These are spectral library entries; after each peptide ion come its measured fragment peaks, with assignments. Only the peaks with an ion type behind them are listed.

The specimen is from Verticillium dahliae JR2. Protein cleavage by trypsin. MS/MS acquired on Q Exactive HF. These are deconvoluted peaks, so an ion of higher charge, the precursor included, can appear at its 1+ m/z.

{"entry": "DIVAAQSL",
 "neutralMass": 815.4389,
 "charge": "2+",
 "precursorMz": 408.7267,
 "ms2": {"60.045": [6, "immonium S"], "72.081": [9, "immonium V"], "84.045": [5, "immonium Q-NH3"], "86.097": [41, "immonium L/I"], "101.071": [9, "immonium Q"], "132.102": [24, "y1"], "143.081": [4, "AA internal"], "143.118": [4, "VA-CO internal"], "171.113": [10, "VA internal"], "198.087": [1, "QS-H2O internal"], "200.103": [12, "AQ internal"], "201.124": [100, "a2"], "216.098": [3, "QS internal"], "219.134": [19, "y2"], "229.119": [29, "b2"], "242.150": [6, "VAA internal"], "269.123": [1, "AQS-H2O internal"], "271.141": [5, "AAQ internal"], "287.134": [1, "AQS internal"], "328.184": [19, "b3"], "347.191": [1, "y3"], "370.207": [1, "VAAQ internal"], "399.222": [12, "b4"], "442.266": [1, "a5"], "470.260": [5, "b5"]}}
Assignment confidence: 0.98

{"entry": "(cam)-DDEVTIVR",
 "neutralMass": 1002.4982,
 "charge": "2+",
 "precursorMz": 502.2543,
 "ms2": {"72.081": [35, "immonium V"], "74.061": [35, "immonium T"], "84.045": [14, "immonium E-H2O"], "86.097": [100, "immonium L/I"], "102.055": [33, "immonium E"], "145.061": [33, "a1"], "175.119": [58, "y1"], "257.160": [14, "y2-NH3"], "260.088": [28, "a2"], "274.187": [33, "y2"], "288.083": [66, "b2"], "387.270": [25, "y3"], "417.122": [21, "b3"], "488.319": [83, "y4"], "587.385": [73, "y5"], "716.430": [59, "y6"], "831.453": [10, "y7"]}}
Assignment confidence: 0.85